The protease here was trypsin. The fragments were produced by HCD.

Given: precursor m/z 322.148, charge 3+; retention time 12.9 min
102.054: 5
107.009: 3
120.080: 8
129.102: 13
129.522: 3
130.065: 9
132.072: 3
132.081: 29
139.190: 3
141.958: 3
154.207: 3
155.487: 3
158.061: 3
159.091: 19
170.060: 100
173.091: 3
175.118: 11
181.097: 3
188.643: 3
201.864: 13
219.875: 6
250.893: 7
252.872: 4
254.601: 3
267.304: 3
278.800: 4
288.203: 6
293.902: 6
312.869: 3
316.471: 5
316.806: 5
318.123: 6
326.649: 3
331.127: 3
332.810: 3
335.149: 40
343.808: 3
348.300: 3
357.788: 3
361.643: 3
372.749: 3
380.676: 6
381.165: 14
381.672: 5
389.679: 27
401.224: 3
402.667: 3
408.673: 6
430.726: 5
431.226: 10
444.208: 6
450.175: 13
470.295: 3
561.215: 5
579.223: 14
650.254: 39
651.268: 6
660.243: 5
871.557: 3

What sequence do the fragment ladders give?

The precursor m/z of 322.148 at charge 3+ translates to a neutral mass of 963.422 Da.

Series: y; read from: C-terminus; start: water plus a proton (19.018):
y1 175.118: +156.100 = R
y2 335.149: +160.031 = C(+57.02)
y3 450.175: +115.026 = D
y4 579.223: +129.048 = E
y5 650.254: +71.031 = A
What remains between the final y ion and the whole peptide (MH+)? 314.18 = tentatively K + W, order unknown

Putting the steps together: <gap 314.18>AEDC(cam)R. This is not a full sequence.

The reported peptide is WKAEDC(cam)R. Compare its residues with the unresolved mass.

- WK: calculated 314.174, observed 314.18
Calculated mass 963.423 Da; observed 963.422 Da.

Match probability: 0.99
Explained peaks: 175.12 = y1 | 335.15 = y2 | 450.18 = y3 | 579.22 = y4 | 650.25 = y5 | 389.68 = y6²⁺ | 318.12 = y2-NH3 | 380.68 = y6-H2O²⁺ | 381.17 = y6-NH3²⁺ | 316.47 = precursor-NH3³⁺ | 444.21 = int KAED | 102.05 = immonium E | 159.09 = immonium W | 316.81 = precursor-NH3³⁺ M+1